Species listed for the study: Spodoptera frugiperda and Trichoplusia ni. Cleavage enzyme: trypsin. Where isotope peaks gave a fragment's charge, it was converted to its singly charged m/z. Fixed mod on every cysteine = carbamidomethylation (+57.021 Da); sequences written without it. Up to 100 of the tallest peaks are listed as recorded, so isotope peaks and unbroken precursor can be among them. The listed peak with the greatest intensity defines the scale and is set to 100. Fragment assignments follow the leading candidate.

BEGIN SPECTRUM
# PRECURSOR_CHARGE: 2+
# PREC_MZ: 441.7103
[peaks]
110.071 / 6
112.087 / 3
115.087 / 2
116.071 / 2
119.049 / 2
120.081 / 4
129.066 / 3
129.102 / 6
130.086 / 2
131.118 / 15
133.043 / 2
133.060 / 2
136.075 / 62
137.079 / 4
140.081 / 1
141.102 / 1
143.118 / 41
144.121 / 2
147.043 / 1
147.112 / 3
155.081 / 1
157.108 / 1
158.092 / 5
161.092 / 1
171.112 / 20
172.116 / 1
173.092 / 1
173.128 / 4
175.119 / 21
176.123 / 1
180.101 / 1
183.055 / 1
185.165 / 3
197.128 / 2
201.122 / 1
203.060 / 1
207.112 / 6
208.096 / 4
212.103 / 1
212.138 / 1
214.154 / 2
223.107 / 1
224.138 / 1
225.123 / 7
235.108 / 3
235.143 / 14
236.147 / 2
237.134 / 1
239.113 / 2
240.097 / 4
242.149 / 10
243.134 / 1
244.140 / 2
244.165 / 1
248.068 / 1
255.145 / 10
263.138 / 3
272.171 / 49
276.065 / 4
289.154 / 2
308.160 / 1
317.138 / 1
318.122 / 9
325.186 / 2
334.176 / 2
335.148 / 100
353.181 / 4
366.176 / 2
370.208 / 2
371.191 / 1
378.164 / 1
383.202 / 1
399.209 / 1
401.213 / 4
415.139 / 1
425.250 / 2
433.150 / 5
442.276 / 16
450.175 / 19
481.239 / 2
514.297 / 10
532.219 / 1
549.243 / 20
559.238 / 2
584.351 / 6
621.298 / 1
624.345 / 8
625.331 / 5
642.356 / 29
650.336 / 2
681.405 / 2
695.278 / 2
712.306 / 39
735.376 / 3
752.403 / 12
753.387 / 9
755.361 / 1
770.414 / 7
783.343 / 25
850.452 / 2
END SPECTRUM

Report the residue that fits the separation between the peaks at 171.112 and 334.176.
Subtraction gives 163.064, which matches the residue mass of tyrosine (Y) (163.063).

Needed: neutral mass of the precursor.
The m/z less the proton mass (1.00728), all multiplied by 2, is 881.406 Da.

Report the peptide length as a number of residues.
It has 7 residues.

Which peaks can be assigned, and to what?
175.119 → y1 +R
335.148 → y2 +C
450.175 → y3 +D
549.243 → y4 +V
712.306 → y5 +Y
783.343 → y6 +A
171.112 → b2 +VA
334.176 → b3 +Y
157.108 → y1-H2O
158.092 → y1-NH3
317.138 → y2-H2O
318.122 → y2-NH3
433.150 → y3-NH3
532.219 → y4-NH3
695.278 → y5-NH3
143.118 → a2
207.112 → int. AY-CO
235.108 → int. AY
235.143 → int. YV-CO
248.068 → int. DC-CO
263.138 → int. YV
276.065 → int. DC
378.164 → int. YVD
112.087 → imm(R-NH3)
133.043 → imm(C(cam))
136.075 → imm(Y)
137.079 → imm(Y) M+1
144.121 → a2 M+1
172.116 → b2 M+1
176.123 → y1 M+1
236.147 → int. YV-CO M+1

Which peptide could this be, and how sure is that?
1) VAYVDCR (prob. 0.99)

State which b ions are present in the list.
b2 and b3.

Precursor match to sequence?
Since the calculated m/z is 441.7105, the error works out to -0.6 ppm.